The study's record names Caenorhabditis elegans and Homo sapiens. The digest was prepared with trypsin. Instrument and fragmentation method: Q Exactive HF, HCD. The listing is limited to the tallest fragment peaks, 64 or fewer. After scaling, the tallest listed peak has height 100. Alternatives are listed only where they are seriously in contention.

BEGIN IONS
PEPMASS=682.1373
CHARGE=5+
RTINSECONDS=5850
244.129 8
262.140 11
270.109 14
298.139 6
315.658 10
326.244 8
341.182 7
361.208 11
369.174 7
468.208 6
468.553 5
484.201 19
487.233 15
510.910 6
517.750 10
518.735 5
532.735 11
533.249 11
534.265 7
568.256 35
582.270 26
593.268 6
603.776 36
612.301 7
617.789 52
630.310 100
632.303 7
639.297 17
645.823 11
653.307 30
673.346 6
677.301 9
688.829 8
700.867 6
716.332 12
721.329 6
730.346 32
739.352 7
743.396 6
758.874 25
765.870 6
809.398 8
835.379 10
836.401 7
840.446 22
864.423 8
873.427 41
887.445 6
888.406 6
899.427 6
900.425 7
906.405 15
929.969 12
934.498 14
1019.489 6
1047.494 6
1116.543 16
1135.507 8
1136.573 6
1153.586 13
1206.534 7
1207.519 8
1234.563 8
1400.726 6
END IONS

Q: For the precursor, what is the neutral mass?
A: Taking the proton mass 1.00728 off the m/z and then multiplying by 5 gives 3405.650 Da.

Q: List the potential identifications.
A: VPEAVHQGTDEAAATAIGATPEHGANAPLPGDVDK
Conf.: 0.99

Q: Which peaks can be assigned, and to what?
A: y(2)-H2O (244.129) | y(2) (262.140) | PGD internal (270.109) | PEA internal (298.139) | y(6)++ (315.658) | y(3) (361.208) | PGDV internal (369.174) | PGDVD internal (484.201) | b(10)++ (517.750) | PEAVH internal (534.265) | b(11)++ (582.270) | y(6)-H2O (612.301) | b(12)++ (617.789) | y(6) (630.310) | y(13)++ (645.823) | b(13)++ (653.307) | b(14)++ (688.829) | b(15)-H2O++ (730.346) | b(15)++ (739.352) | y(7) (743.396) | y(15)++ (758.874) | b(16)-H2O++ (765.870) | y(16)++ (809.398) | y(17)-NH3++ (836.401) | y(8) (840.446) | y(18)-H2O++ (864.423) | y(18)++ (873.427) | y(19)++ (929.969) | y(12) (1153.586) | b(12) (1234.563)

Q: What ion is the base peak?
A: You are looking at y(6) at m/z 630.310, which corresponds to the last 6 residues (PGDVDK), charge 1+.

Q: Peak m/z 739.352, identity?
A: m/z: 739.352 | Ion: b(15)++ | Description: the first 15 residues (VPEAVHQGTDEAAAT), charge 2+

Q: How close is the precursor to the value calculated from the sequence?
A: The expected m/z is 682.1360, making the error +1.9 ppm.

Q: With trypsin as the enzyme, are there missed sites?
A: None present.